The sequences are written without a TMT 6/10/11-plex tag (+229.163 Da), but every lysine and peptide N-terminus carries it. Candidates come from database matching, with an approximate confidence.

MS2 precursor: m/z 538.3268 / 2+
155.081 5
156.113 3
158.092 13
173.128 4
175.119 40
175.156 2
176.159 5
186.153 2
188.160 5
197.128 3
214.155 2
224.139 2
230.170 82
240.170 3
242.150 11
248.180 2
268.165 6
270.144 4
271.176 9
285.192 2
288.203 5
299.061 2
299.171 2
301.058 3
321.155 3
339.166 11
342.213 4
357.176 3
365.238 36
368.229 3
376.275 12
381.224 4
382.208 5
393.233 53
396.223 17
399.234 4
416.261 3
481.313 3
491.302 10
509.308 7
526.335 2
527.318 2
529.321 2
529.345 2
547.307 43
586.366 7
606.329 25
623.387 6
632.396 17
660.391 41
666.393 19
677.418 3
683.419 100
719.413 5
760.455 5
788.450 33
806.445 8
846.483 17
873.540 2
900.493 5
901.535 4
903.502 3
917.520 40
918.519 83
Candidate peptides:
- YPGIQLR [near certain]
Mods: only the fixed ones | Monoisotopic mass: 1074.6389 Da | Intensity explained: 66% | Bonds covered: 6 of 6 | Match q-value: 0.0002 | Species: Drosophila melanogaster | Observed mass: 1074.639 Da | Order taken from the database: none
Assigned peaks: 155.081 internal PG | 158.092 y1-NH3 | 175.119 y1 | 214.155 internal IQ-CO | 230.170 whole tag | 242.150 internal IQ | 268.165 internal PGI | 271.176 y2-NH3 | 288.203 y2 | 299.171 internal GIQ | 342.213 y6++ | 365.238 a1 | 393.233 b1 | 396.223 internal PGIQ | 399.234 y3-NH3 | 416.261 y3 | 509.308 internal PGIQL | 529.321 precursor-H2O++ | 529.345 y4 | 547.307 b3 | 586.366 y5 | 632.396 a4 | 660.391 b4 | 666.393 y6-NH3 | 683.419 y6 | 760.455 a5 | 788.450 b5 | 873.540 a6 | 901.535 b6

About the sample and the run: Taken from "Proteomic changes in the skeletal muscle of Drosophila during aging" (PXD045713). The sample is from Drosophila melanogaster. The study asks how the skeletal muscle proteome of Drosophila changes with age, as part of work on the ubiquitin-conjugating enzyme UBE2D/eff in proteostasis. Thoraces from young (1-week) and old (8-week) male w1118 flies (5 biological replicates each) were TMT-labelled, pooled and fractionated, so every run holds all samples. Experimental condition: run type: fraction series; strain: w1118; material: thorax (skeletal muscle), male; mixed conditions: age 1 week and 8 weeks; fraction: 1. Digested with trypsin. Fragmentation was carried out by HCD, with Orbitrap Fusion as the instrument.